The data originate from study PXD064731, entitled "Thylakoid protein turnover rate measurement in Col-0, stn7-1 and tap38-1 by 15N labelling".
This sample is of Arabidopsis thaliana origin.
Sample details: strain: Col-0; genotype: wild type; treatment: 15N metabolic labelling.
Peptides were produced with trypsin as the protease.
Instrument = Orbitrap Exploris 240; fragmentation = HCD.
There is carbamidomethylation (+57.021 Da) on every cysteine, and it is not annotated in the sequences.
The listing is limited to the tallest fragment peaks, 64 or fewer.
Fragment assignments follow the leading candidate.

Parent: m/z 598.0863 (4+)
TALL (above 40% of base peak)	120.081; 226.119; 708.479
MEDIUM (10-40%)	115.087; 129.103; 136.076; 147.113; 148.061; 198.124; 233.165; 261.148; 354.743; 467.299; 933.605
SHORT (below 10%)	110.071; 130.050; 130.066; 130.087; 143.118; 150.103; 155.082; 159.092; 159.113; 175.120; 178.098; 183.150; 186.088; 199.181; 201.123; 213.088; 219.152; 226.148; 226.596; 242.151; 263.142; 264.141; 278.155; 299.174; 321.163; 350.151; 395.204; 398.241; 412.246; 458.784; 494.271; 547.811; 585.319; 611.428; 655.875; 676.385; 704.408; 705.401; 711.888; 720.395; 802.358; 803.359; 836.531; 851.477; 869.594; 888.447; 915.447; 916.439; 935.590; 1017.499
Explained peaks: y1 +K at 147.113; y8 at 869.594; y12²⁺ at 655.875; y13²⁺ +E at 720.395; b4 at 395.204; b5 +V at 494.271; b7 +PL at 704.408; b8 +F at 851.477; y1-H2O at 129.103; y1-NH3 at 130.087; y13-NH3²⁺ at 711.888; Imm-H at 110.071; Imm-F at 120.081
Proposed peptide: GSLHVPLFVEDPDNGPITLLKK, probable
PTMs: none
Molecular formula: C110H177N27O32
Monoisotopic mass: 2388.3053 Da
Precursor mass error: +4.5 ppm
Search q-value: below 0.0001
Precursor neutral mass: 2388.316 Da